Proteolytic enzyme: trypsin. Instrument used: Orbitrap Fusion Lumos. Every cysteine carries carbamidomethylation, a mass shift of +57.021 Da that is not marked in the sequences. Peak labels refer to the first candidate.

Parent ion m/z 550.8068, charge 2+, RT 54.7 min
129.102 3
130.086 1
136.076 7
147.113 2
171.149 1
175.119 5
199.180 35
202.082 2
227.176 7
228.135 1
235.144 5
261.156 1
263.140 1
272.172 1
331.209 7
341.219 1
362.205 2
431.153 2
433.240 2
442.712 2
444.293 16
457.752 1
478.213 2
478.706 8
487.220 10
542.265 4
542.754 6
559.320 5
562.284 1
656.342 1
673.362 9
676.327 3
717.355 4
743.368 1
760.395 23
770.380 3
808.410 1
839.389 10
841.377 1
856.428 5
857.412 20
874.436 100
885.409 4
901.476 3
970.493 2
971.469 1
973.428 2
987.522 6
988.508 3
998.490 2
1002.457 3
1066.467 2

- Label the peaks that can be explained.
  * 175.119 = y1 +R
* 331.209 = y3 +GV
* 444.293 = y4 +I
* 559.320 = y5 +D
* 673.362 = y6 +N
* 760.395 = y7 +S
* 874.436 = y8 +N
* 987.522 = y9 +I
* 227.176 = b2 +LI
* 341.219 = b3 +N
* 656.342 = y6-NH3
* 743.368 = y7-NH3
* 856.428 = y8-H2O
* 857.412 = y8-NH3
* 970.493 = y9-NH3
* 199.180 = a2
* 202.082 = internal-NS
* 228.135 = internal-IN
* 431.153 = internal-NSND

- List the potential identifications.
  LINSNDIGVR
Chance of being right: 99%
Close rivals: nothing close